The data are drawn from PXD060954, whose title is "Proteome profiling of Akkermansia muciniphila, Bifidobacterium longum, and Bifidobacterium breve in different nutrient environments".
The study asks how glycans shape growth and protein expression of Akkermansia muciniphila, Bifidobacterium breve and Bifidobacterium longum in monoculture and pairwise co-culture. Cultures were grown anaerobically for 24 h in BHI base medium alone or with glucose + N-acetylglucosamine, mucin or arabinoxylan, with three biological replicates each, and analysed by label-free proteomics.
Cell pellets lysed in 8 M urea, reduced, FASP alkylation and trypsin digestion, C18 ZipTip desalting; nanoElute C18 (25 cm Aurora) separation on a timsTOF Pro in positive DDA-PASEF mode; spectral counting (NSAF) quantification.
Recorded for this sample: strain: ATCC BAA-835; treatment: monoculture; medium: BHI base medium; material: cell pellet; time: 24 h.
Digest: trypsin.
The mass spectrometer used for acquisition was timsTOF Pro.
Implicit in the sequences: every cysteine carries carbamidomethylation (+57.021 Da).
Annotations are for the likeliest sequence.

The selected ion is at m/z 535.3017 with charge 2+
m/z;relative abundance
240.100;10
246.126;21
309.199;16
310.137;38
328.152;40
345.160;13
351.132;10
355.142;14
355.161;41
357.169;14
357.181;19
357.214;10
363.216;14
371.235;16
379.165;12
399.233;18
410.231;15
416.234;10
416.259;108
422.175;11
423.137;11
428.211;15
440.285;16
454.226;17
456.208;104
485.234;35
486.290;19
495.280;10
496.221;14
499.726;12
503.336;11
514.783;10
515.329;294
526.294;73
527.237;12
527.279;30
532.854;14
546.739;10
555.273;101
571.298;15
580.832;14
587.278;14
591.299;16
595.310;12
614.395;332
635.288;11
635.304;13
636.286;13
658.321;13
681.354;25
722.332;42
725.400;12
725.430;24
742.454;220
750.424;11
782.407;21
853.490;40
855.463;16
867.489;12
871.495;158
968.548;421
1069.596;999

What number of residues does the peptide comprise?
10 residues long.

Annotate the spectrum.
416.259	y4
515.329	y5
614.395	y6
742.454	y7
871.495	y8
968.548	y9
328.152	b3
456.208	b4
555.273	b5
782.407	b8
399.233	y4-NH3
725.430	y7-NH3
363.216	y7-NH3 2+
853.490	y8-H2O
310.137	b3-H2O
428.211	a4
527.279	a5
526.294	precursor-H2O 2+
1069.596	precursor
355.161	internal PEQ
454.226	internal PEQV

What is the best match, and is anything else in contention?
1. TPEQVVGAIR (near certain, 99%)

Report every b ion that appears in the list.
b3, b4, b5 and b8.

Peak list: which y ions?
y4, y5, y6, y7, y8 and y9.